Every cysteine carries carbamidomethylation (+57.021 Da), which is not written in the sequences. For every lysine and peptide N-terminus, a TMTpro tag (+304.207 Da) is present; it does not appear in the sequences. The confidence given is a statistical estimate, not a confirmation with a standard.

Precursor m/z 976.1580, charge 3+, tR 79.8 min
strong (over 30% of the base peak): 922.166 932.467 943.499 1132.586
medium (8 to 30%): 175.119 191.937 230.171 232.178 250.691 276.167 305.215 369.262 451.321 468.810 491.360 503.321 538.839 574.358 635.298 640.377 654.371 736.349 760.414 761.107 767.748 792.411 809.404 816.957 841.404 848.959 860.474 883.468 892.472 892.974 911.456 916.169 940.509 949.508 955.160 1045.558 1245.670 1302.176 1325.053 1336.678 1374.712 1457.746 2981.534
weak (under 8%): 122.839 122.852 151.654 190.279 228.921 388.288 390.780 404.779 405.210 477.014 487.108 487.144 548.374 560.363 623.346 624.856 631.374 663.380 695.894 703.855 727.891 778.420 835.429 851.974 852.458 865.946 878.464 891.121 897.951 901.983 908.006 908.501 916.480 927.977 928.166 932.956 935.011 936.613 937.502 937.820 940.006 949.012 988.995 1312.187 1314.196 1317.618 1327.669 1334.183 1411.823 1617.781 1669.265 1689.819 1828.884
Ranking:
#1 KAQS(+79.97)AACM(+15.99)EISLPVTTEETR 99%
Precursor error: +1.6 ppm; Cleavages seen: 14 of 19; Protein: Syntaxin-binding protein 5-like (Stxbp5l, Q5DQR4); Location: 789-808; Neutral mass: 2925.452 Da; Residues whose order the peaks leave open: S4-A6, C7-M8, P13-V14, T16-E17
Peak labels: 932.467: y8, 1132.586: y10, 943.499: precursor-H3PO4^3+, 503.321: b4-H3PO4^2+, 792.411: b9-H3PO4^2+, 538.839: b5-H3PO4^2+, 654.371: b7-H3PO4^2+, 175.119: y1, 276.167: y2, 1045.558: y9, 848.959: b10-H3PO4^2+, 736.349: y6, 574.358: b6-H3PO4^2+, 949.508: b12-H3PO4^2+ M+1, 892.974: b11-H3PO4^2+ M+1, 468.810: b3^2+, 635.298: y5, 369.262: b1^2+, 841.404: b9^2+, 1457.746: y13-CH4SO, 305.215: intact tag, 1374.712: y12, 892.472: b11-H3PO4^2+, 623.346: b6^2+, 405.210: y3, 727.891: b8-H3PO4^2+, 988.995: b12-H2O^2+, 949.012: b12-H3PO4^2+, 936.613: b3, 897.951: b10^2+, 1617.781: y14-CH4SO, 404.779: b2^2+

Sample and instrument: The sample derives from Mus musculus. The study characterises knock-in mice carrying a human autism-linked Dyrk1a frameshift mutation (I48K) and tests whether early chronic lithium treatment rescues their phenotypes. Whole-brain phospho-proteomes were compared between wild-type and mutant mice, vehicle- or lithium-treated, at postnatal day 21. Only two fraction runs are deposited, so each run likely holds several conditions. Sample details: material: whole brain; time: postnatal day 21; extract: phosphopeptide immunoaffinity enrichment. Digestion: trypsin. Instrument: Orbitrap Fusion; fragmentation: HCD.